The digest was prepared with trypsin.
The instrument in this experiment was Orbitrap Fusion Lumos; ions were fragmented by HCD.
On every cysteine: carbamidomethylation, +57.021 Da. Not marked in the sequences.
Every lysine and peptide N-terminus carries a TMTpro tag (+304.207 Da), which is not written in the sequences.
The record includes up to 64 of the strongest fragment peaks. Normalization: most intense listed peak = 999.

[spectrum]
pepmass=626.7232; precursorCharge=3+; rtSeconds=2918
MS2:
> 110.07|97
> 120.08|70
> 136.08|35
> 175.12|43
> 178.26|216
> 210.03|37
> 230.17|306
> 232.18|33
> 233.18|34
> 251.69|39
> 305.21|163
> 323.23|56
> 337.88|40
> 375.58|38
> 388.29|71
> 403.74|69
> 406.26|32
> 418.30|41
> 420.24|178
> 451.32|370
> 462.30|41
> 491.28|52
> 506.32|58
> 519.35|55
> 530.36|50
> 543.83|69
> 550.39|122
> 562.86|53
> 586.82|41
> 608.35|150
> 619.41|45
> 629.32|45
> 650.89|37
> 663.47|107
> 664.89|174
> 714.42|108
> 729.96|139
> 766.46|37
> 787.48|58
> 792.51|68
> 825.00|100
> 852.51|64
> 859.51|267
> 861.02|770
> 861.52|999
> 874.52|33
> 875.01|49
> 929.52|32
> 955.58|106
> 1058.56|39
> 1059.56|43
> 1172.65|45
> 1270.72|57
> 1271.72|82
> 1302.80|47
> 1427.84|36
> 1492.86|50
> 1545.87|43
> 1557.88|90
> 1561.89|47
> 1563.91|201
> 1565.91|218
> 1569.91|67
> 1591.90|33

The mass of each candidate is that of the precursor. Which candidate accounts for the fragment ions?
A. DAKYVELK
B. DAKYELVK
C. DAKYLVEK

DAKYELVK, labeled B.

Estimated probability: 99%
Fragment matches: y1 451.32, y2 550.39, y3 663.47, y4 792.51, y5 955.58, y7++ 729.96, b1 420.24, b2 491.28, b3++ 462.30, b4++ 543.83, b5++ 608.35, b6++ 664.89, b7 1427.84, b7++ 714.42, immonium Y 136.08, intact tag 305.21